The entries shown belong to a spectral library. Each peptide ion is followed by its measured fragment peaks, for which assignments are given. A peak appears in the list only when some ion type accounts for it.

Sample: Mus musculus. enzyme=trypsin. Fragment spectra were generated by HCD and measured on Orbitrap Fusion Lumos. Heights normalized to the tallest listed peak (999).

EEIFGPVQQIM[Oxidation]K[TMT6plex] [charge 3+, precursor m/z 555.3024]
120.081 313 imm F
155.081 170 int GP
169.133 345 int PV-CO
197.128 140 int PV
230.170 194 intact tag
231.097 336 a2
241.082 247 b2-H2O
254.150 98 int GPV
257.124 74 int QQ
259.092 480 b2
302.150 73 int FGP
325.187 188 int PVQ
354.166 101 b3-H2O
372.176 97 b3
376.276 555 y1
382.208 96 int GPVQ
459.313 999 y2-CH4SO
523.311 650 y2
572.396 544 y3-CH4SO
576.266 90 b5
636.395 328 y3
700.455 348 y4-CH4SO
764.453 200 y4
828.513 147 y5-CH4SO
875.484 94 y5-NH3
892.510 87 y5
Estimated confidence: almost certain, 99%